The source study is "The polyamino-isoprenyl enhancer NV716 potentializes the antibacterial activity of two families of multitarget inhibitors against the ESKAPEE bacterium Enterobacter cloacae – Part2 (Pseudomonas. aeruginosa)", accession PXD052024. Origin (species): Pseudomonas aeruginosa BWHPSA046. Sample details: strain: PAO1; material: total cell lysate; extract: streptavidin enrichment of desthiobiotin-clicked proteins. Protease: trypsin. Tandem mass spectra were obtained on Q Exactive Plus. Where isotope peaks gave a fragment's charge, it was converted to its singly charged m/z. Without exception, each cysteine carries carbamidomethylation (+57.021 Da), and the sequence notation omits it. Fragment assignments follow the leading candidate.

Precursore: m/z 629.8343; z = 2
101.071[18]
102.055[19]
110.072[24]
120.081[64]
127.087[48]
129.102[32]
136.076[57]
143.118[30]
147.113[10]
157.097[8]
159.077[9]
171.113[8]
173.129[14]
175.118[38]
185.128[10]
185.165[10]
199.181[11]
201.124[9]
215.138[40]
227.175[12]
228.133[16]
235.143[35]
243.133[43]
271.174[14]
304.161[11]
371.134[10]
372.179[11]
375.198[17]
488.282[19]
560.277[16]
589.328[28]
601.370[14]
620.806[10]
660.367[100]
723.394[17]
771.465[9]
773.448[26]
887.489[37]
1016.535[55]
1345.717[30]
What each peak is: imm. E at 102.06, y1 at 175.12, internal LA at 185.13, a2 at 215.14, internal NL at 228.13, b2 at 243.13, y2 at 304.16, b3 at 372.18, y3 at 375.20, y4 at 488.28, y5 at 589.33, y6 at 660.37, y7 at 773.45, y8 at 887.49, y9 at 1016.54
Best match: LEENLATLAER
Assignment confidence: firm
Mods: none
Formula: C53H91N15O20
Calculated monoisotopic mass: 1257.6565 Da
Precursor mass error: -1.9 ppm
Intensity explained: 47%
Cleavages seen: 9 of 10
Protein match: ATP-dependent dethiobiotin synthetase BioD (bioD, Q9I614)
Organism: Pseudomonas aeruginosa
Observed mass: 1257.654 Da